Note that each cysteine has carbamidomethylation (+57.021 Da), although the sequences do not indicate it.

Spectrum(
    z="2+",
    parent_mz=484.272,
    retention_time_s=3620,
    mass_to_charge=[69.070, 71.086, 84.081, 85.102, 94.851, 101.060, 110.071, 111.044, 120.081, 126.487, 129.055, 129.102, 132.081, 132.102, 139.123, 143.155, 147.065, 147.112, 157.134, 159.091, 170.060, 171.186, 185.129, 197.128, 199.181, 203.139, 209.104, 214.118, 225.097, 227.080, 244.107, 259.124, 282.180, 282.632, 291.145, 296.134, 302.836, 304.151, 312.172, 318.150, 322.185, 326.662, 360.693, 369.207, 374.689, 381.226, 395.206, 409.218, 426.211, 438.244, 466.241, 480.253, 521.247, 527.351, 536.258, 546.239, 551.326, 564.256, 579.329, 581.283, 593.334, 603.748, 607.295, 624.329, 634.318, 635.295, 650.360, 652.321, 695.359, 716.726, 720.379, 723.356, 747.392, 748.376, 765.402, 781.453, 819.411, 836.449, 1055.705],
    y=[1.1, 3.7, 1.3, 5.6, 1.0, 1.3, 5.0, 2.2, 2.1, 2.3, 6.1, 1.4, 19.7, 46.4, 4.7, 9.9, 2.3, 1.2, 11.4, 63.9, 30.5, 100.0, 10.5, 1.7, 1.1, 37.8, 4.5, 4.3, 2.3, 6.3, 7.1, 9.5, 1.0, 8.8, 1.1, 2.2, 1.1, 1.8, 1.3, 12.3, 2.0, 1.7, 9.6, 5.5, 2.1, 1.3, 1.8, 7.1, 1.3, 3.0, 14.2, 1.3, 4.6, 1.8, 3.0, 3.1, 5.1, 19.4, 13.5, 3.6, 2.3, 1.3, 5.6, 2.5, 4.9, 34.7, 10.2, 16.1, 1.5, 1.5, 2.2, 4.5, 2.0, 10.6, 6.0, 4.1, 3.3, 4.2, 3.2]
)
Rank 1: WGLSHAIAL [99%]
Chemical formula: C46H70N12O11 | Theoretical neutral mass: 966.5287 Da | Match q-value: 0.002 | Protein match: Pyruvate kinase (SMACR_04927, A0A8S8ZME6) | Location: 479-487 | Order not shown by the fragments: L3-H5
Fragment annotation: 110.071 imm(H) | 132.102 y1 | 159.091 imm(W) | 185.129 y2-H2O | 203.139 y2 | 244.107 b2 | 291.145 b5^2 | 296.134 int. SHA | 322.185 int. HAI | 326.662 b6^2 | 395.206 int. GLSH | 409.218 int. LSHA | 426.211 b4-H2O | 581.283 b5 | 593.334 y6-H2O | 634.318 b6-H2O | 652.321 b6 | 747.392 b7-H2O | 765.402 b7 | 781.453 y8 | 836.449 b8

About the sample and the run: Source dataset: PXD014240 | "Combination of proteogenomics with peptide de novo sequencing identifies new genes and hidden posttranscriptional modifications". Organism of origin: Sordaria macrospora. Experimental condition: strain: R19027 (wild type); genotype: wild type; genome: PRJNA391581; material: mycelium; time: 7 days; medium: BMM liquid medium; method: trypsin digestion, pH 8. The protein sample was treated with trypsin for digestion.